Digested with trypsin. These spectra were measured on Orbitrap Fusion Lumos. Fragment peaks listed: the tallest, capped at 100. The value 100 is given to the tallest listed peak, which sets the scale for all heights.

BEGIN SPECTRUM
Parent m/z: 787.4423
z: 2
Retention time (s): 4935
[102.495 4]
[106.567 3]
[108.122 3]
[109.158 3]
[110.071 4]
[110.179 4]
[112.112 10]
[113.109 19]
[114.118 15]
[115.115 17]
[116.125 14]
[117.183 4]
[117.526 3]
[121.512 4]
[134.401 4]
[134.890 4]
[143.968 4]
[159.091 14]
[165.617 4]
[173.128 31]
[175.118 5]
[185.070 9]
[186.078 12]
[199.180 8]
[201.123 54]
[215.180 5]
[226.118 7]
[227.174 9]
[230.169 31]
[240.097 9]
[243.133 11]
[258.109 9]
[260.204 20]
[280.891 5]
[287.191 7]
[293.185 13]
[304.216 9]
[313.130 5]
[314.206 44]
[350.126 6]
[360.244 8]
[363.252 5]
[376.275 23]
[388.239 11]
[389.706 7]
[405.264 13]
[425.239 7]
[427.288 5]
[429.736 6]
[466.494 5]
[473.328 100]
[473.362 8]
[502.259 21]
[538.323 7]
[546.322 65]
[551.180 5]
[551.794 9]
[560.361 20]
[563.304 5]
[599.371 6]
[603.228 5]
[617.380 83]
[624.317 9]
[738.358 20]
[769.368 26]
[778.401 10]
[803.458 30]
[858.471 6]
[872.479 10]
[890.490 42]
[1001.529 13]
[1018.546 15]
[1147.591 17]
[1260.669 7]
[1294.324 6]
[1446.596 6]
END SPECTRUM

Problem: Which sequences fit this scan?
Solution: TVIIEQSWGSPK(+229.16) [very strong]

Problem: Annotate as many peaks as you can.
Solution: {"y2": 473.328, "y4": 617.380, "b2": 201.123, "b3": 314.206, "y6": 890.490, "tag ion": 230.169, "a2": 173.128, "y5": 803.458, "y1": 376.275, "y3": 560.361, "y8": 1147.591, "y7": 1018.546, "imm(W)": 159.091, "y7-NH3": 1001.529, "int(IE)": 243.133, "y6-H2O": 872.479, "int(EQ)": 258.109, "int(EQ-H2O)": 240.097, "int(II)": 227.174, "int(II-CO)": 199.180, "y9": 1260.669, "b5-H2O": 538.323, "y4-H2O": 599.371, "b4": 427.288}

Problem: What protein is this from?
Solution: 60 kDa heat shock protein, mitochondrial (A0ABI7YC12), residues 61 to 72.

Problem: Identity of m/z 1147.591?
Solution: Ion y8 is the peak at m/z 1147.591: the last 8 residues (EQSWGSPK), charge 1+.

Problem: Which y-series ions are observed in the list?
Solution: y1, y2, y3, y4, y5, y6, y7, y8 and y9.

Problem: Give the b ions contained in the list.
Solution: b2, b3 and b4.